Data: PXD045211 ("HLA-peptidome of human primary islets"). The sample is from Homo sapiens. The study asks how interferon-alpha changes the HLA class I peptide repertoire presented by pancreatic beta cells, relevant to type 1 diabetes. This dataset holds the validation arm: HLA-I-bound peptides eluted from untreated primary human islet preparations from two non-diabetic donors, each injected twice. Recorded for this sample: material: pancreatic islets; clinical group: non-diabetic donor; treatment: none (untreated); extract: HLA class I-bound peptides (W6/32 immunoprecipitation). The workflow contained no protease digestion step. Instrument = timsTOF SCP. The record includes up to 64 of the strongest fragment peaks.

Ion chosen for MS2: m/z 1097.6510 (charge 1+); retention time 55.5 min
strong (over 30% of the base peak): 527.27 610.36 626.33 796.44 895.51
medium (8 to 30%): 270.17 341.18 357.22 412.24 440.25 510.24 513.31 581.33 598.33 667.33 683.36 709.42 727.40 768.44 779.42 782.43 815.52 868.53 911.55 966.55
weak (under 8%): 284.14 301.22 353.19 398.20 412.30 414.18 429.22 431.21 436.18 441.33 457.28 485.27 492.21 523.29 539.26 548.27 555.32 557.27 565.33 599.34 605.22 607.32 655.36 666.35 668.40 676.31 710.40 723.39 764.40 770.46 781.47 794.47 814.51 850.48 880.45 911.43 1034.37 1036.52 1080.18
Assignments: 284.14 is b2 | 341.18 is int PKD | 412.24 is b3 | 440.25 is int PKDV | 527.27 is b4 | 598.33 is a5 | 599.34 is a5 isotope | 610.36 is int PKDVGI | 626.33 is b5 | 655.36 is a6 | 668.40 is y7-H2O | 683.36 is b6 | 768.44 is a7 | 779.42 is b7-NH3 | 796.44 is b7 | 814.51 is y8 | 895.51 is b8 | 966.55 is b9
Assignment: WPKDVGIVAL (99%)
PTMs: none
Formula: C53H84N12O13
Monoisotopic mass: 1096.6281 Da
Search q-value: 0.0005
Organism: Homo sapiens